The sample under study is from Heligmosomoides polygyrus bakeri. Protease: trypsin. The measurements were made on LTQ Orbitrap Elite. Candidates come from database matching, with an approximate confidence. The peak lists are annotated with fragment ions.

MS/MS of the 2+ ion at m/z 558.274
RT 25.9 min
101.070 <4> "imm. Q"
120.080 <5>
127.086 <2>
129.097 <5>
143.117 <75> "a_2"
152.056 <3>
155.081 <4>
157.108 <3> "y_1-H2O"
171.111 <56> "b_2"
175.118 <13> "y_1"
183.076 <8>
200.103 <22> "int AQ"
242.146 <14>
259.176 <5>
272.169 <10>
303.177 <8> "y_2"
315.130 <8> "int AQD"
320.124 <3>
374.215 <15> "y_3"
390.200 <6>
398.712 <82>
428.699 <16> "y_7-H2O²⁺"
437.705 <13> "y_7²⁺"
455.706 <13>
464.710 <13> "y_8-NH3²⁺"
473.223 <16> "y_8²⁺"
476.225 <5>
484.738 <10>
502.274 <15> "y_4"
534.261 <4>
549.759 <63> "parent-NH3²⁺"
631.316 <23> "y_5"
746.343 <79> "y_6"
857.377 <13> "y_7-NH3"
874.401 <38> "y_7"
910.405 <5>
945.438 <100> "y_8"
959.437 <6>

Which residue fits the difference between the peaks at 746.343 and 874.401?
Gap: 128.058 | Match: glutamine (Q) | Residue mass: 128.059

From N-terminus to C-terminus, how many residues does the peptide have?
It contains 10 residues.

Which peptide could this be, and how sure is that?
AVAQDEQAQR (very high)

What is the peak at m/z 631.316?
Assignment for m/z 631.316: y_5, i.e. the last 5 residues (EQAQR), charge 1+.

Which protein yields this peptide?
ALMS_motif domain-containing protein (HPBE_LOCUS16283, A0A3P8EE50), residues 130 to 139.

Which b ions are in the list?
b2.

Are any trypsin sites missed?
No missed cleavages.